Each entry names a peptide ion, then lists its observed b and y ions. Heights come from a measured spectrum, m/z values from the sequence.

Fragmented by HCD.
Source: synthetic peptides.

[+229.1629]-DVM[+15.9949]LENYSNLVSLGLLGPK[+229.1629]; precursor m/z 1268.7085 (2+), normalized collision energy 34
345.197  18 b1
376.276  16 y1
444.266  16 b2
473.328  54 y2
530.350  100 y3
591.301  13 b3
643.434  35 y4
704.385  9 b4
756.518  10 y5
813.540  38 y6
833.428  15 b5
926.624  12 y7
947.471  10 b6
1013.656  38 y8
1110.534  7 b7
1112.724  11 y9
1197.566  3 b8
1225.808  5 y10
1311.609  4 b9
1339.851  4 y11
1424.693  5 b10
1426.883  8 y12
1523.761  6 b11
1589.946  2 y13
1610.793  2 b12
1703.989  3 y14
1723.877  1 b13
1833.032  1 y15
1893.983  1 b15

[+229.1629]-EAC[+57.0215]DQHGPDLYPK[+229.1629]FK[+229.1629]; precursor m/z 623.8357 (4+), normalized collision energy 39
359.213  18 b1
376.276  18 y1
430.250  19 b2
440.805  1 y3^2
485.716  19 b6^2
489.331  100 y4^2
514.227  18 b7^2
523.344  15 y2
553.992  7 y10^3
562.753  2 b8^2
570.863  29 y5^2
590.281  16 b3
620.267  18 b9^2
627.405  33 y6^2
657.333  1 b13^3
676.809  4 b10^2
684.918  9 y7^2
705.307  89 b4
712.043  1 y14^3
733.445  29 y8^2
758.340  2 b11^2
761.955  37 y9^2
830.485  3 y10^2
833.366  52 b5
880.602  2 y3
970.425  3 b6
977.655  23 y4
1027.446  1 b7
1140.718  3 y5
1368.829  3 y7

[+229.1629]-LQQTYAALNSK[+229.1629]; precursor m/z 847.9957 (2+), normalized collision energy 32
343.254  100 b1
376.276  59 y1
463.308  55 y2
471.313  80 b2
577.351  68 y3
599.371  57 b3
690.435  55 y4
700.419  57 b4
761.472  61 y5
832.509  64 y6
863.482  50 b5
934.520  59 b6
995.572  45 y7
1005.557  61 b7
1096.620  45 y8
1118.641  36 b8
1224.679  30 y9
1232.684  20 b9
1319.716  11 b10
1352.737  36 y10

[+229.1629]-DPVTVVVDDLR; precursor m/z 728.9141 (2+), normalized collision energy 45
175.119  35 y1
288.203  100 y2
345.197  53 b1
403.230  14 y3
442.250  8 b2
518.257  1 y4
541.318  8 b3
617.325  2 y5
642.366  14 b4
716.394  2 y6
741.434  9 b5
815.462  1 y7
840.503  3 b6
916.510  2 y8
1112.631  10 y10

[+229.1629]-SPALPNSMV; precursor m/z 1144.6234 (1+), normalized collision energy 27
317.202  14 b1
485.292  18 b3
547.254  19 y5
598.376  100 b4
660.339  5 y6
695.429  1 b5
809.472  7 b6
828.428  28 y8
896.504  8 b7
1027.544  10 b8

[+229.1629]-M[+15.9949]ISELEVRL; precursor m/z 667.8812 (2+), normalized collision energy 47
132.102  3 y1
288.203  20 y2
377.206  15 b1
387.271  100 y3
490.290  4 b2
516.314  26 y4
577.322  3 b3
629.398  22 y5
706.364  13 b4
758.441  11 y6
819.448  3 b5
845.473  23 y7
948.491  1 b6
958.557  12 y8

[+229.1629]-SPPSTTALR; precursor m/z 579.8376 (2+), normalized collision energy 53
175.119  100 y1
288.203  11 y2
317.202  42 b1
359.240  7 y3
414.255  7 b2
460.288  5 y4
561.336  5 y5
598.340  9 b4
648.367  7 y6
699.387  5 b5
745.420  10 y7
800.435  3 b6
842.473  6 y8
984.556  4 b8

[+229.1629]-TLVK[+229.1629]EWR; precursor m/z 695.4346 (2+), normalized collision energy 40
175.119  58 y1
331.218  43 b1
361.198  100 y2
444.302  40 b2
450.818  6 b4^2
490.241  4 y3
515.339  18 b5^2
543.370  43 b3
608.379  8 b6^2
847.499  9 y4
900.628  20 b4
946.567  12 y5
1029.671  25 b5
1059.651  26 y6

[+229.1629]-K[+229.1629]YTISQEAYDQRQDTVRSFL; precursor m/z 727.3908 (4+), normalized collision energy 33
132.102  2 y1
279.170  2 y2
294.218  4 b1^2
375.749  4 b2^2
426.273  13 b3^2
482.815  10 b4^2
522.303  2 y4
526.331  6 b5^2
587.428  2 b1
590.361  10 b6^2
621.372  2 y5
625.336  100 y10^2
648.019  5 b12^3
654.882  22 b7^2
690.400  21 b8^2
722.420  14 y6
729.048  13 b14^3
762.730  2 b15^3
764.381  1 y12^2
771.932  4 b9^2
799.900  6 y13^2
829.445  57 b10^2
837.446  3 y7
864.421  1 y14^2
893.475  1 b11^2
928.450  1 y15^2
964.623  1 b4
965.505  3 y8
971.966  5 y16^2
1028.508  3 y17^2
1051.655  1 b5
1079.032  1 y18^2
1160.564  1 y19^2

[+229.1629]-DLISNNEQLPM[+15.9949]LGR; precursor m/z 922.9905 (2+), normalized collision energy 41
175.119  19 y1
232.140  9 y2
345.197  100 b1
458.281  60 b2
571.365  38 b3
589.313  2 y5
658.397  14 b4
772.440  14 b5
886.483  13 b6
1015.526  18 b7
1143.584  12 b8
1256.668  2 b9

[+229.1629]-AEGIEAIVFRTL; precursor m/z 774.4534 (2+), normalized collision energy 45
132.102  5 y1
233.150  15 y2
301.207  55 b1
389.251  11 y3
430.250  36 b2
487.271  67 b3
536.319  9 y4
600.355  47 b4
635.388  7 y5
658.382  2 b10^2
729.398  100 b5
748.472  3 y6
800.435  90 b6
819.509  16 y7
913.519  22 b7
948.551  5 y8
1012.588  6 b8
1061.635  2 y9
1118.657  9 y10
1159.656  2 b9
1247.699  4 y11